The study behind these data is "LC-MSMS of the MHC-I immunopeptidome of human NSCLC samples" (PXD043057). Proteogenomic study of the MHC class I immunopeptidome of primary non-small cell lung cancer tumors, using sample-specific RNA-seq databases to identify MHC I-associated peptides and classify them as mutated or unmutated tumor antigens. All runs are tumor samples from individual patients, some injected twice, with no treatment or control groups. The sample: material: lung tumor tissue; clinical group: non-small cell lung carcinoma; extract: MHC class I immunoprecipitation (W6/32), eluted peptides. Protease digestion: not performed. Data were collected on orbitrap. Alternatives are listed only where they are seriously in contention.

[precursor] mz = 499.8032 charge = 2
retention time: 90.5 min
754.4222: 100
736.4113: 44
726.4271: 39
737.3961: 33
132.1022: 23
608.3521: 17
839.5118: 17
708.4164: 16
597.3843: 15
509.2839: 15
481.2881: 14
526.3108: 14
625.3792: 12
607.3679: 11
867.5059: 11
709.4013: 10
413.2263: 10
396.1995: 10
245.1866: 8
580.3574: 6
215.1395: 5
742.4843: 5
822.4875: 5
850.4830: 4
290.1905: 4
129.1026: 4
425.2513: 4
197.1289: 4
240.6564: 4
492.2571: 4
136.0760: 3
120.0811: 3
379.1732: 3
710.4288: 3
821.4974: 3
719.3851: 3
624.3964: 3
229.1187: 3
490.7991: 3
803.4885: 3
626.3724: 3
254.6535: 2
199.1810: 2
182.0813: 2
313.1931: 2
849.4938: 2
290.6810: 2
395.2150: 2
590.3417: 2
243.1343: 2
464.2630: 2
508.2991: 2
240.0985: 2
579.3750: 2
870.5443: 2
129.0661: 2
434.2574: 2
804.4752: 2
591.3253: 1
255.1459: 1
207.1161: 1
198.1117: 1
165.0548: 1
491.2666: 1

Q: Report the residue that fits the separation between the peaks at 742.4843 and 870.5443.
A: Measured gap 128.0600 versus residue mass 128.0586: a match to glutamine (Q).

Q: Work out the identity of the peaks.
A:
132.1022 y1 +I
245.1866 y2 +L
742.4843 y6
870.5443 y7 +Q
413.2263 b3 +QQR
526.3108 b4 +I
625.3792 b5 +V
313.1931 b5++
754.4222 b6 +E
867.5059 b7 +L
434.2574 b7++
240.0985 b2-NH3
395.2150 b3-H2O
396.1995 b3-NH3
508.2991 b4-H2O
509.2839 b4-NH3
254.6535 b4-H2O++
255.1459 b4-NH3++
607.3679 b5-H2O
608.3521 b5-NH3
736.4113 b6-H2O
737.3961 b6-NH3
849.4938 b7-H2O
850.4830 b7-NH3
425.2513 b7-H2O++
597.3843 a5
726.4271 a6
839.5118 a7
490.7991 prec-H2O++
215.1395 int(EL-CO)
229.1187 int(VE)
243.1343 int(EL)

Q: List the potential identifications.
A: QQRIVELI
P(correct): 99%
Also possible: none in contention